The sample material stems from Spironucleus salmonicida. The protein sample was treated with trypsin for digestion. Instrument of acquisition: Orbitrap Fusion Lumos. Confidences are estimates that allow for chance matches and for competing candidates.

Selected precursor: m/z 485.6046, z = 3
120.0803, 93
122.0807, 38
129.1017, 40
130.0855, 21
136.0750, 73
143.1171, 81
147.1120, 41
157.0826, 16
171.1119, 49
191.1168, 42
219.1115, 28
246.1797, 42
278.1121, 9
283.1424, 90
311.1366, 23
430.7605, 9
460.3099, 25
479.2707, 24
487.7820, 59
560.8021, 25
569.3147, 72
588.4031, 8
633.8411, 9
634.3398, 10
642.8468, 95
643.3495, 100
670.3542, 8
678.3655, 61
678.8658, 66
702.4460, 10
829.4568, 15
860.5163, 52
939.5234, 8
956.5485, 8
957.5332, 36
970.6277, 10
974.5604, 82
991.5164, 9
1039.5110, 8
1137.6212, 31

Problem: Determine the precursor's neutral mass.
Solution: Taking the proton mass 1.00728 off the m/z and then multiplying by 3 gives 1453.792 Da.

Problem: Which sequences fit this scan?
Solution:
  VAFYNGTNKTIVK	99%

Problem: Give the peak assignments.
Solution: 120.0803 [immonium F] | 129.1017 [y1-H2O] | 130.0855 [y1-NH3] | 136.0750 [immonium Y] | 143.1171 [a2] | 147.1120 [y1] | 171.1119 [b2] | 191.1168 [int. AF-CO] | 219.1115 [int. AF] | 246.1797 [y2] | 278.1121 [int. YN] | 283.1424 [int. FY-CO] | 311.1366 [int. FY] | 430.7605 [y8++] | 460.3099 [y4] | 479.2707 [y9-NH3++] | 487.7820 [y9++] | 560.8021 [y10-NH3++] | 569.3147 [y10++] | 588.4031 [y5] | 633.8411 [y11-H2O++] | 634.3398 [y11-NH3++] | 642.8468 [y11++] | 643.3495 [y11++ 13C] | 678.3655 [y12++] | 678.8658 [y12++ 13C] | 702.4460 [y6] | 860.5163 [y8] | 956.5485 [y9-H2O] | 957.5332 [y9-NH3] | 974.5604 [y9] | 1137.6212 [y10]

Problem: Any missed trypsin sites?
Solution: The peptide has 1, after K9.

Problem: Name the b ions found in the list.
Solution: b2.

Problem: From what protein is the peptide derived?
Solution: Nop domain-containing protein (SS50377_11171, V6LVD8), residues 400 to 412.

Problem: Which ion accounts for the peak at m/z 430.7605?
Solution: The signal at m/z 430.7605 corresponds to y8++, namely the last 8 residues (GTNKTIVK), charge 2+.